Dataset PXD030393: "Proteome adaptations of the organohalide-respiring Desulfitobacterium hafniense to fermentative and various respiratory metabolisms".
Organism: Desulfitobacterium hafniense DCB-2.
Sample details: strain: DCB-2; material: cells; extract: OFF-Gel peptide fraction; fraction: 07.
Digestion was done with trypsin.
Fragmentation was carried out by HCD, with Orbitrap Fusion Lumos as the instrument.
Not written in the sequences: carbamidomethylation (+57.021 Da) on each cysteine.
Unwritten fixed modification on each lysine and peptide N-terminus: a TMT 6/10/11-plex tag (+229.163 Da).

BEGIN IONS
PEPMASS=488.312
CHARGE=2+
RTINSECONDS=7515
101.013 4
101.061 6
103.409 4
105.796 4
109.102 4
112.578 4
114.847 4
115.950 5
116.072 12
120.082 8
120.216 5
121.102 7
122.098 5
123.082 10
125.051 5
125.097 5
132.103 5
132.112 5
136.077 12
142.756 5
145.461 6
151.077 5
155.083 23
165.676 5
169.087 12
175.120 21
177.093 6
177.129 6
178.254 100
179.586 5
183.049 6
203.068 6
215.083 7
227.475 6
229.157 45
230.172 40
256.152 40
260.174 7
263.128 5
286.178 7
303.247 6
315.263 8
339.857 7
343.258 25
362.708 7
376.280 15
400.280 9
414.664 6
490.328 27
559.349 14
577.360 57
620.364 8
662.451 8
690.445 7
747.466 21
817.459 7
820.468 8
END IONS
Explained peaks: y1 +L = 132.103; y2 +P = 229.157; y3 +G = 286.178; b1 +L = 343.258; b2 +F = 490.328; b3 +S = 577.360; b4 +I = 690.445; b5 +G = 747.466; b3-18 = 559.349; a1 = 315.263; a4 = 662.451; imm F = 120.082; intact tag = 230.172
Top hit: LFSIGPL, almost certain
Mods: only the fixed ones
Intensity explained: 38%
Protein match: uroporphyrinogen-III C-methyltransferase (Dhaf_0701, B8FVX9)
Species: Desulfitobacterium hafniense
Neutral mass: 974.609 Da
Order taken from the database: none